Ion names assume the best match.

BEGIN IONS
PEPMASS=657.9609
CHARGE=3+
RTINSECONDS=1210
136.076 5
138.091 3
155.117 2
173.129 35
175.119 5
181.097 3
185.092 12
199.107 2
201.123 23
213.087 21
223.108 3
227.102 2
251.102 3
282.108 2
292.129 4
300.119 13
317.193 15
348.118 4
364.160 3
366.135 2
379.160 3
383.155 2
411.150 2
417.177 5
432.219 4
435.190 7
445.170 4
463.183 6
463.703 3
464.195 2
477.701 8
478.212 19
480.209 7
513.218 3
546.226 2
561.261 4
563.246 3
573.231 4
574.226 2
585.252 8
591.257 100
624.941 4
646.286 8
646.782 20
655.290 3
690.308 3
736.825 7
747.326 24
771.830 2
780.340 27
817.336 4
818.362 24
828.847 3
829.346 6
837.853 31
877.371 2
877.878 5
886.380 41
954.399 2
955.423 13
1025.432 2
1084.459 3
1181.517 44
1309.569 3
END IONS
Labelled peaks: 136.076 Imm-Y, 173.129 a2, 175.119 y1, 181.097 internal TP-18, 185.092 internal PD-28, 199.107 internal TP, 201.123 b2, 213.087 internal PD, 223.108 internal SY-28, 227.102 internal PE, 251.102 internal SY, 282.108 internal PDS-18, 292.129 internal YQ, 300.119 internal PDS, 317.193 y3, 364.160 internal PEH, 379.160 internal SYQ, 432.219 y4, 463.183 internal PDSY, 478.212 y9(2+), 561.261 y5, 591.257 y11(2+), 624.941 y17(3+), 646.286 y12-18(2+), 646.782 y12-17(2+), 655.290 y12(2+), 690.308 y6, 736.825 y13(2+), 747.326 y7, 771.830 y14-17(2+), 780.340 y14(2+), 818.362 y8, 828.847 y15-18(2+), 829.346 y15-17(2+), 837.853 y15(2+), 877.371 y16-18(2+), 886.380 y16(2+), 955.423 y9, 1084.459 y10, 1181.517 y11, 1309.569 y12
Top hit: VTPDSYQPEHAGEEDAAR
Assignment confidence: firm, 99%
Modified residues: none
Error: +0.1 ppm
Explained intensity: 87%
Bond coverage: 16 of 17
Protein match: Two component transcriptional regulator, LuxR family (Pden_2354, A1B4K0)
Position in protein: 146-163
Neutral mass: 1970.861 Da
Order not fixed by the main ion series: none

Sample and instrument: Origin (species): Paracoccus denitrificans SD1. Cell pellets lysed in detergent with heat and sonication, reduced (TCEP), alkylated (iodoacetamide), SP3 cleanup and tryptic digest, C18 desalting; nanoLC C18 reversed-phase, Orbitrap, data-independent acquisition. Experimental condition: material: cells. Protease: trypsin. The peptide ions were fragmented by HCD; the mass spectrometer was Orbitrap Exploris 480.